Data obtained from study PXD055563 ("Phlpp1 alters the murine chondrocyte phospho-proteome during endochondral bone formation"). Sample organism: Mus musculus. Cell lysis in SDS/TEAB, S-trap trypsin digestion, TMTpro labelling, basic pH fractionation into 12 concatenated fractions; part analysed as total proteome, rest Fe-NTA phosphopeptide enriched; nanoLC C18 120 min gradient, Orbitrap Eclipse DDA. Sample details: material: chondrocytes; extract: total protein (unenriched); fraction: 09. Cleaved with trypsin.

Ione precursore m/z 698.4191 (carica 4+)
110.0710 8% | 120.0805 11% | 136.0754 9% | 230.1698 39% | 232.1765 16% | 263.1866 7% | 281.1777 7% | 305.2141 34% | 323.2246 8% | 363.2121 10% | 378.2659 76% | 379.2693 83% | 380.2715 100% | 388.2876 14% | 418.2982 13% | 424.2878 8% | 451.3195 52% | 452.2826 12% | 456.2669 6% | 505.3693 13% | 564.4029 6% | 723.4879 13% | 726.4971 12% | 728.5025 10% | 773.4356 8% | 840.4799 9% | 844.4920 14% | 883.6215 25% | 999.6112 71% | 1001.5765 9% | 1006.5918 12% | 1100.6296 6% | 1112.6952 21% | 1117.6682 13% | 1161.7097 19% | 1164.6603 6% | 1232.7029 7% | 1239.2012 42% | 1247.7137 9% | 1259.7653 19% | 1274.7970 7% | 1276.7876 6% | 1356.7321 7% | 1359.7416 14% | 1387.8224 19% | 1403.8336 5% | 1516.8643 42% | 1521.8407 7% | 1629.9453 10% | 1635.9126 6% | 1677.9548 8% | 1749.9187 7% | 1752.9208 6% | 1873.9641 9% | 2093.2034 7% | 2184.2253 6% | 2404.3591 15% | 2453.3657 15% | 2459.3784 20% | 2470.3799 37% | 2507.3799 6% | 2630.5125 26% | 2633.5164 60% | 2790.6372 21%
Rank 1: [+304.2071]-FK[+304.2071]DIFQEIYDK[+304.2071]K[+304.2071] (firm)
Chemical formula: C107[13C]28H212N20[15N]8O33; Calculated monoisotopic mass: 2789.6474 Da; Mass error: -0.0 ppm; Cleavages seen: 9 of 11; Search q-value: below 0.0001; Protein: Isocitrate dehydrogenase [NADP] cytoplasmic (Idh1, O88844); Position in protein: 223-234; Taxon: Mus musculus; Observed mass: 2789.647 Da; Order taken from the database: K2-D3, Y9-D10
Assignments:
imm(F)	120.0805
imm(Y)	136.0754
tag ion	305.2141
a1	424.2878
y1	451.3195
b1	452.2826
y2	883.6215
b3	999.6112
b4	1112.6952
y4	1161.7097
b5	1259.7653
y5	1274.7970
b6	1387.8224
y6	1403.8336
b7	1516.8643
b8	1629.9453
precursor	2790.6372